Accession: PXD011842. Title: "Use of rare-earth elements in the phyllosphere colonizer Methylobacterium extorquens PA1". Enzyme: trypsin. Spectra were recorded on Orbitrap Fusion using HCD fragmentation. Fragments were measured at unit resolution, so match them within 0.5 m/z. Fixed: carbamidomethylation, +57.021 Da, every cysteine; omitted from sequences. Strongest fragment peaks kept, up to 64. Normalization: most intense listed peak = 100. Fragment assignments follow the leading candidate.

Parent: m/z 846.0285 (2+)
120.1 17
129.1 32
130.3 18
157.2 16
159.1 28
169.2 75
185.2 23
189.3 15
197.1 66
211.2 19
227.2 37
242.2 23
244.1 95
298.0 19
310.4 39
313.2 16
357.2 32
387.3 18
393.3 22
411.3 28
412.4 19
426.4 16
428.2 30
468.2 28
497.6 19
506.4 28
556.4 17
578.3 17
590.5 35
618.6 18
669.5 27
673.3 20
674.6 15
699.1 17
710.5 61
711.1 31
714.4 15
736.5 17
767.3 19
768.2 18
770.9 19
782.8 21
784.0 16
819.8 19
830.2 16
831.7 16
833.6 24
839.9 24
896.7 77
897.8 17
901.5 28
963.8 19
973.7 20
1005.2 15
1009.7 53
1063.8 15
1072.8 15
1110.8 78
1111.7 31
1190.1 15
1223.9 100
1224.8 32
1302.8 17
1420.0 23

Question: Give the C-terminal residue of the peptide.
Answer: It is lysine (K).

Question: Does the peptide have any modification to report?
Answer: No, there is none to report.

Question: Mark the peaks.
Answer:
* 129.1 = y1-H2O
* 159.1 = b2
* 244.1 = y2 or a3
* 357.2 = y3
* 411.3 = y4-NH3
* 428.2 = y4
* 468.2 = b5
* 556.4 = y5
* 669.5 = y6
* 710.5 = y13(2+)
* 767.3 = y14(2+)
* 782.8 = y7
* 896.7 = y8
* 897.8 = y8 M+1
* 1009.7 = y9
* 1110.8 = y10
* 1111.7 = y10 M+1
* 1223.9 = y11
* 1224.8 = y11 M+1
* 1420.0 = y13

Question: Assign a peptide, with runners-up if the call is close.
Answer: SAIPVLTINLLQALPK (very high, 99%)